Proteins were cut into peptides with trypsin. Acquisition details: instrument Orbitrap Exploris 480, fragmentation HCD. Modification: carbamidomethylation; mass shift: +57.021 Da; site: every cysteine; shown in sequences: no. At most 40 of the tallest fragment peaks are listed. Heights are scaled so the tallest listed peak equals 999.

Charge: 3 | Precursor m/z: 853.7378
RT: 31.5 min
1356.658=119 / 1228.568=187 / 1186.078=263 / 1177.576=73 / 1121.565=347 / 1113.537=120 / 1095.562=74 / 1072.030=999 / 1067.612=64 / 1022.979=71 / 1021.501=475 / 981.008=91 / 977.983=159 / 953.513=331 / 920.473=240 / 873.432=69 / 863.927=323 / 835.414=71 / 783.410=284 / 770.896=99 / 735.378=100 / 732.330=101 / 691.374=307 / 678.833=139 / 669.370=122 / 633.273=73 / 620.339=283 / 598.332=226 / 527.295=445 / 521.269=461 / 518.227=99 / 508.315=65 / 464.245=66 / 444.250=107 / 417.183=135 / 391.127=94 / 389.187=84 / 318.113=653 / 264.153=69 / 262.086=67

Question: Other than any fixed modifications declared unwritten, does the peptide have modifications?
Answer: Negative.

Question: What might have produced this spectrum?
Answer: GMEVTSDLGEALKDCVYAVGTTSR, very high

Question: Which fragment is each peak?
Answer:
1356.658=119 y12 / 1228.568=187 y11 / 1186.078=263 y22²⁺ / 1177.576=73 y22-NH3²⁺ / 1121.565=347 y21²⁺ / 1113.537=120 y10 / 1095.562=74 ? / 1072.030=999 y20²⁺ / 1067.612=64 ? / 1022.979=71 ? / 1021.501=475 y19²⁺ / 981.008=91 ? / 977.983=159 y18²⁺ / 953.513=331 y9 / 920.473=240 y17²⁺ / 873.432=69 ? / 863.927=323 y16²⁺ / 835.414=71 y15²⁺ / 783.410=284 ? / 770.896=99 y14²⁺ / 735.378=100 y13²⁺ / 732.330=101 ? / 691.374=307 y7 / 678.833=139 y12²⁺ / 669.370=122 ? / 633.273=73 ? / 620.339=283 y6 / 598.332=226 ? / 527.295=445 ? / 521.269=461 y5 / 518.227=99 b5 / 508.315=65 ? / 464.245=66 y4 / 444.250=107 ? / 417.183=135 b4 / 391.127=94 ? / 389.187=84 a4 / 318.113=653 b3 / 264.153=69 ? / 262.086=67 ?

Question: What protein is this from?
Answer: RNA methyltransferase, TrmH family (MXAN_2082, Q1DAL2), residues 61 to 84.

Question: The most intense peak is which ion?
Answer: You are looking at y20²⁺ at m/z 1072.030, which corresponds to the last 20 residues (TSDLGEALKDCVYAVGTTSR), charge 2+.

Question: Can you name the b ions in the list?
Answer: b3, b4 and b5.

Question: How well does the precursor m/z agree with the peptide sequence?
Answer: With a calculated m/z of 853.7404, the error comes to -3.0 ppm.